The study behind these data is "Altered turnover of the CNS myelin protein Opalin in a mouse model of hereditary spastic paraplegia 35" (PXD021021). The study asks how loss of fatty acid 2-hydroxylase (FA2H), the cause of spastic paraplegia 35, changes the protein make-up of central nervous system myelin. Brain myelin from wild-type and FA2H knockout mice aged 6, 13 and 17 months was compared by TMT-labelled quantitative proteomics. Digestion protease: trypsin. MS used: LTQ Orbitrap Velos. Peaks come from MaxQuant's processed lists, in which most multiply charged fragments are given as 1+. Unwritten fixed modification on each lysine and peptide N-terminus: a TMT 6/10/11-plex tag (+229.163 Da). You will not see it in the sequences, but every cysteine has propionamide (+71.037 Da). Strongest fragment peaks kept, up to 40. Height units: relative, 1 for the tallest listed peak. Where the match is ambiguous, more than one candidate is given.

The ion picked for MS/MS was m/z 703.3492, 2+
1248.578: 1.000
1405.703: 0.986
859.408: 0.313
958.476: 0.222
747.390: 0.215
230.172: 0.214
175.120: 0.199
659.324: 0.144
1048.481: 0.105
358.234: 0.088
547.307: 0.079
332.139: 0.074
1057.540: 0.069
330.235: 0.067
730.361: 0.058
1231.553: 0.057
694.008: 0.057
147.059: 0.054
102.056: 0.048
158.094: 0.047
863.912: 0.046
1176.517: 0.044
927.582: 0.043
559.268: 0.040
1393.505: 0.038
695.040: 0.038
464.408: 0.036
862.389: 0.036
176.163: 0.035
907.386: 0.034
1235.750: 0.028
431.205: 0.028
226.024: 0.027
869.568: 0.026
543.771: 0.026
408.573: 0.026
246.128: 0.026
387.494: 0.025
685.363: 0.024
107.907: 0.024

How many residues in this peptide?
A total of 10 residues.

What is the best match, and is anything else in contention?
QGEDAEVVCR (0.99)

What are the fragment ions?
y(1) 175.120
y(4) 547.307
y(6) 747.390
y(9) 1048.481
b(1) 358.234
b(4) 659.324
b(5) 730.361
b(6) 859.408
b(7) 958.476
b(8) 1057.540
y(1)-NH3 158.094
y(2)-NH3 332.139
a(1) 330.235
parent 1405.703
immonium E 102.056
cleaved tag 230.172